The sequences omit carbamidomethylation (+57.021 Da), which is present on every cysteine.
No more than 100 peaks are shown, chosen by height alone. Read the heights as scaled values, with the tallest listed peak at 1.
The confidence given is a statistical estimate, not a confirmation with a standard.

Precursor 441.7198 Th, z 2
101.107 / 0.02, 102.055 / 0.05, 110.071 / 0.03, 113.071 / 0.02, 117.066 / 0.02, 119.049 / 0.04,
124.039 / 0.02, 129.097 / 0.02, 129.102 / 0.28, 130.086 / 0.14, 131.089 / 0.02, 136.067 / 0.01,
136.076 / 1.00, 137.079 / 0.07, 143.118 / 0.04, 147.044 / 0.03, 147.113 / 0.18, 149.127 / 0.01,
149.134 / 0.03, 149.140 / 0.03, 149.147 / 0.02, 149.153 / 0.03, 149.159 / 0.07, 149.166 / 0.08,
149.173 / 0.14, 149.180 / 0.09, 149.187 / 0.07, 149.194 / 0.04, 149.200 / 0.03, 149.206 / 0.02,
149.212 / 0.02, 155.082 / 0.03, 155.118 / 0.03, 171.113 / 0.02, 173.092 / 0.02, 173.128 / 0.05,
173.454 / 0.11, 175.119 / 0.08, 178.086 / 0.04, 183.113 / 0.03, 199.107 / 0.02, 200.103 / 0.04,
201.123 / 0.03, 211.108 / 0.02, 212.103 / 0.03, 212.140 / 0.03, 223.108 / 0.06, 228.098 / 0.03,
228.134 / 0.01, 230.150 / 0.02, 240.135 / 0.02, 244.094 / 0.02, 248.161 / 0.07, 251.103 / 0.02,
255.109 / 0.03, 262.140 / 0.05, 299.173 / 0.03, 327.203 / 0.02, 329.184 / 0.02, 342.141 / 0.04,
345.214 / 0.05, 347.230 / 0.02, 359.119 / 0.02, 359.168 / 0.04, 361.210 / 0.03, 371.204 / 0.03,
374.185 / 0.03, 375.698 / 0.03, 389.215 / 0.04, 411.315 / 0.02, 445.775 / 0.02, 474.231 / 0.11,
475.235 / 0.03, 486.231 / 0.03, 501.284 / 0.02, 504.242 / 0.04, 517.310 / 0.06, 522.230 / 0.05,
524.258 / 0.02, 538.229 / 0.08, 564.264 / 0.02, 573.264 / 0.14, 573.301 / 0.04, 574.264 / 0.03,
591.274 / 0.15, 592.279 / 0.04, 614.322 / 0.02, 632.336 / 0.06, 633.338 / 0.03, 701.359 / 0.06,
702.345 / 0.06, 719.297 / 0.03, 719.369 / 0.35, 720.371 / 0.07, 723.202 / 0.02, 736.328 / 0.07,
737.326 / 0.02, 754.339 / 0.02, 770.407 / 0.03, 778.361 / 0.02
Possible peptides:
#1 YSDRVDK (confidence 99%)
Mods: none
Elemental formula: C37H59N11O14
Calculated mass: 881.4243 Da
Mass error: +0.9 ppm
Explained intensity: 50%
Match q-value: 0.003
Protein match: peptidylprolyl isomerase (HMPREF0397_0661, D5RBS6)
Protein positions: 69-75
Precursor neutral mass: 881.425 Da
Termini: one end was not made by the enzyme
Stretches of unproven order: none
Fragment annotation:
- 101.107: K immonium
- 129.102: y1-H2O
- 130.086: y1-NH3
- 131.089: y1-NH3 M+1
- 136.076: Y immonium
- 137.079: Y immonium M+1
- 147.113: y1
- 223.108: a2
- 251.103: b2
- 262.140: y2
- 359.168: SDR internal
- 361.210: y3
- 371.204: DRV internal
- 486.231: DRVD internal
- 517.310: y4
- 522.230: b4
- 614.322: y5-H2O
- 632.336: y5
- 633.338: y5 M+1
- 701.359: y6-H2O
- 702.345: y6-NH3
- 719.297: b6-NH3
- 719.369: y6
- 720.371: y6 M+1
- 736.328: b6
- 737.326: b6 M+1

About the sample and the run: The sample analysed here came from Fusobacterium nucleatum subsp. nucleatum ATCC 23726. Conditions of this sample: strain: ATCC 23726; material: cells; genome: NZ_CP028109.1. The proteins had been digested by trypsin. The instrument in this experiment was Orbitrap Fusion; ions were fragmented by HCD.